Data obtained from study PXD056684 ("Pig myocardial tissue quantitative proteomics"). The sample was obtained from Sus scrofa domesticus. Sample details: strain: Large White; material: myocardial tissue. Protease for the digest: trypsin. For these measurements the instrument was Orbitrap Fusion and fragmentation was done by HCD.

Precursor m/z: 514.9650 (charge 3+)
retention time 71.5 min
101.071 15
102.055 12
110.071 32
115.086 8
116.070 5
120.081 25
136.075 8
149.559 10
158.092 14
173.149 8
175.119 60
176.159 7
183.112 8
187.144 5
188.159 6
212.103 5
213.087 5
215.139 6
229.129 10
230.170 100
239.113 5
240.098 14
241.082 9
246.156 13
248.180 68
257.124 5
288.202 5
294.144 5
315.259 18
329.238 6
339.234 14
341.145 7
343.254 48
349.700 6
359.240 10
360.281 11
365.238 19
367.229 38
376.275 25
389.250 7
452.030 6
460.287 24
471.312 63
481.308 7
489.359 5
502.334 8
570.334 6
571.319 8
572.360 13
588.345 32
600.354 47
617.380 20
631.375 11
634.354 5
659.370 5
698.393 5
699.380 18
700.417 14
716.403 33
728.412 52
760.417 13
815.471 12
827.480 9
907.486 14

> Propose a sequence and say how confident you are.
1. (tmt)-IQEQVQQTLAR [99%]

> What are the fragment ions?
mz,ion
230.17,tag ion
471.31,b2
175.12,y1
728.41,b4
343.25,b1
600.35,b3
716.40,y6
588.35,y5
460.29,y4
315.26,a1
699.38,y6-NH3
101.07,immonium Q
158.09,y1-NH3
700.42,a4
246.16,y2
572.36,a3
102.06,immonium E
815.47,y7
229.13,y2-NH3
359.24,y3
827.48,b5
571.32,y5-NH3
349.70,y6-H2O^2
215.14,int(TL)
570.33,y5-H2O
698.39,y6-H2O
187.14,int(TL-CO)
257.12,int(QQ)